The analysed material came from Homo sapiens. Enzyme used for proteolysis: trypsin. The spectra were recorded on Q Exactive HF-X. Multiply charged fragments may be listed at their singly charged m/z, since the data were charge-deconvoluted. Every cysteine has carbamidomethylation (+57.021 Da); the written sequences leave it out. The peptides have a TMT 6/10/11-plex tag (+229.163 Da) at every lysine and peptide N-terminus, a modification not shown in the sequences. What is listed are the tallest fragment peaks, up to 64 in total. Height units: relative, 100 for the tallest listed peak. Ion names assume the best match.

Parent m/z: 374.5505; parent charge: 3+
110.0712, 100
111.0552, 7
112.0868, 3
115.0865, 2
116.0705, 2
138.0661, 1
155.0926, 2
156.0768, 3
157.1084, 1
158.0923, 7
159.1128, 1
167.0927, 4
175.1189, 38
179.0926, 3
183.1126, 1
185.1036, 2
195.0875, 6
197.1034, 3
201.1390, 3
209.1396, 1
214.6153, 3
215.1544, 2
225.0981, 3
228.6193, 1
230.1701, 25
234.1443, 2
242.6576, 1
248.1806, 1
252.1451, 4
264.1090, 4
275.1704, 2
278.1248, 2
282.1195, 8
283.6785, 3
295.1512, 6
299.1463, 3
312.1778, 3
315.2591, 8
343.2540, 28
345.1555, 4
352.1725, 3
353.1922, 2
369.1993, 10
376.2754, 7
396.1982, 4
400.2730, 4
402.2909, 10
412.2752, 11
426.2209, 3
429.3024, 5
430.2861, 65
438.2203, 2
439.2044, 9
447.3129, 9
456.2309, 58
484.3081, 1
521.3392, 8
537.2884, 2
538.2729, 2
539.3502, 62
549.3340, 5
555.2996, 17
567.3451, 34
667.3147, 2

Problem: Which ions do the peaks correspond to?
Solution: 175.1189 [y1]; 312.1778 [y2]; 369.1993 [y3]; 185.1036 [y3^2]; 456.2309 [y4]; 228.6193 [y4^2]; 555.2996 [y5]; 343.2540 [b1]; 430.2861 [b2]; 567.3451 [b3]; 157.1084 [y1-18]; 158.0923 [y1-17]; 295.1512 [y2-17]; 352.1725 [y3-17]; 438.2203 [y4-18]; 439.2044 [y4-17]; 537.2884 [y5-18]; 538.2729 [y5-17]; 412.2752 [b2-18]; 549.3340 [b3-18]; 275.1704 [b3-18^2]; 315.2591 [a1]; 402.2909 [a2]; 539.3502 [a3]; 167.0927 [internal-GH-28]; 195.0875 [internal-GH]; 197.1034 [internal-SH-28]; 225.0981 [internal-SH]; 264.1090 [internal-SGH-18]; 282.1195 [internal-SGH]; 110.0712 [H immonium]; 112.0868 [R-17 immonium]; 230.1701 [intact tag]

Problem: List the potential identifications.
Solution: LSHVSGHR 99%

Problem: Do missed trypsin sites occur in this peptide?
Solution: There are none.

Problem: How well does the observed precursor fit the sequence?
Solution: Using the theoretical m/z of 374.5508, one obtains an error of -0.7 ppm.

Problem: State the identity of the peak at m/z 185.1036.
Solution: Ion: y3^2. m/z: 185.1036. Corresponds to the last 3 residues (GHR), charge 2+.